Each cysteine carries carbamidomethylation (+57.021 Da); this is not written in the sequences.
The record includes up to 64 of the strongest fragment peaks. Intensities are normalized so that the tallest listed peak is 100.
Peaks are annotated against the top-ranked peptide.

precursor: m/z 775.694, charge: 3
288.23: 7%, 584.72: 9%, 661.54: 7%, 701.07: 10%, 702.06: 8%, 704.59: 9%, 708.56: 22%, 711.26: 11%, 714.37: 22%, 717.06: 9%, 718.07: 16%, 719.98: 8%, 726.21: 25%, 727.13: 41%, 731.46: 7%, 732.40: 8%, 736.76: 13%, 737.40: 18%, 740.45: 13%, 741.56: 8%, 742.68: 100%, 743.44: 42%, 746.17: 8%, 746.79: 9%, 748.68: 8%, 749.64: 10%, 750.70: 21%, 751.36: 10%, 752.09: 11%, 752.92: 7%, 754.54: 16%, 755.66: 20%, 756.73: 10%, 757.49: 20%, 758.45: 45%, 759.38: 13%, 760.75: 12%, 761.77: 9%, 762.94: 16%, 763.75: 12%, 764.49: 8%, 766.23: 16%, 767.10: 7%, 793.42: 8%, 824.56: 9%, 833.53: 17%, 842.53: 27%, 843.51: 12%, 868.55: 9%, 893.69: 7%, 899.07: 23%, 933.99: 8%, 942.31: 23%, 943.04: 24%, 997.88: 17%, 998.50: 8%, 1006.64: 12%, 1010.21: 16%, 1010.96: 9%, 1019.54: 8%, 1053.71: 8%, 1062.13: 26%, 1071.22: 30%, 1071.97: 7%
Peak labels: y2 (288.23), y8 (998.50), y10++ (584.72), y14++ (842.53), y15++ (899.07), y16++ (942.31), y17++ (1006.64), y18++ (1071.22), b18++ (1019.54), y6-NH3 (711.26), y14-H3PO4++ (793.42), y16-H3PO4++ (893.69), precursor-H3PO4+++ (742.68)
What it could be:
  AIEQSIEQEEGLNRSS[Phospho]ADLR [weak, 45%]
  AIEQSIEQEEGLNRS[Phospho]SADLR [weak, 45%]
The doubt is over which residue is modified.
Protein: Syntaxin-1B (Stx1b, P61264)
Protein positions: 94-113
Protein's organism: Mus musculus
Precursor neutral mass: 2324.060 Da

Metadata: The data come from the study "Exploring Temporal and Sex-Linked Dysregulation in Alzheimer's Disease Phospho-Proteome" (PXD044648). Sample from Mus musculus. Experimental condition: material: hippocampus; time: 9 months of age; extract: TiO2-enriched phosphopeptides. Proteins were digested with trypsin. The instrument was LTQ Orbitrap Elite, and the fragmentation method was CID. Low-resolution MS/MS; allow 0.5 m/z on fragment masses.